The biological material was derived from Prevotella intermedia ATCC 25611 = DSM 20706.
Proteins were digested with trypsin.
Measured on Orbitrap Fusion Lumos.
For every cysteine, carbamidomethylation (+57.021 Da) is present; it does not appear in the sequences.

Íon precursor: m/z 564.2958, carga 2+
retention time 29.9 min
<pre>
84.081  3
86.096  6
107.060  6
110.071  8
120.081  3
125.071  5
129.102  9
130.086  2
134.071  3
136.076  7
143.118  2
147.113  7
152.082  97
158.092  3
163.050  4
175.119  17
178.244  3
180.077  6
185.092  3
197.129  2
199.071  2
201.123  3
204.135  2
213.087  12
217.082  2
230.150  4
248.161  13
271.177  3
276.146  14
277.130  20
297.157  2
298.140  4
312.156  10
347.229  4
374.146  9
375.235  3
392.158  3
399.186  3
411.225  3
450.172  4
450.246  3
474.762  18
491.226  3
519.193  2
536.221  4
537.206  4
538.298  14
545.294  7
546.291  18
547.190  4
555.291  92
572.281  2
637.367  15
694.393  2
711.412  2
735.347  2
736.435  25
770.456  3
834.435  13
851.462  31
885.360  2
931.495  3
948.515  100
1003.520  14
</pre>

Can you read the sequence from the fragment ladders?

Converting the precursor at m/z 564.2958 (2+) to neutral mass gives 1126.577 Da.

y ladder, starting at 19.018 for water plus a proton, read from the C-terminus:
y1 175.119: +156.101 = R
y3 375.235: +200.116 = maybe L/I + S, or T + V; order not shown
y4 538.298: +163.063 = Y
y5 637.367: +99.069 = V
y6 736.435: +99.068 = V
y7 851.462: +115.027 = D
y8 948.515: +97.053 = P
Delta (MH+ - last y): 179.07 = H with the terminal +42.01

b ladder from the N-terminus, baseline proton = 1.007:
b1 180.077: +179.070 = H with the terminal +42.01
b2 277.130: +97.053 = P
b3 392.158: +115.028 = D
b4 491.226: +99.068 = V

The steps fix (+42.01)-HPDVVY<gap 200.116>R, where a mass stands for residues that they leave open.

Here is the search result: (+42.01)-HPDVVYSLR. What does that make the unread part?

The gap of 200.116 is SL, calculated 200.116.
Whole peptide: calculated 1126.577 Da, measured 1126.577.

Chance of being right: 85%
Labelled peaks: [(86.096, "imm. L/I"), (110.071, "imm. H"), (136.076, "imm. Y"), (152.082, "a_1"), (158.092, "y_1-NH3"), (175.119, "y_1"), (180.077, "b_1"), (185.092, "internal-PD-CO"), (201.123, "internal-SL"), (213.087, "internal-PD"), (271.177, "y_2-NH3"), (277.130, "b_2"), (312.156, "internal-PDV"), (374.146, "b_3-H2O"), (375.235, "y_3"), (392.158, "b_3"), (411.225, "internal-PDVV"), (474.762, "y_8++"), (491.226, "b_4"), (538.298, "y_4"), (555.291, "precursor-H2O++"), (572.281, "b_5-H2O"), (637.367, "y_5"), (735.347, "b_6-H2O"), (736.435, "y_6"), (834.435, "y_7-NH3"), (851.462, "y_7"), (931.495, "y_8-NH3"), (948.515, "y_8")]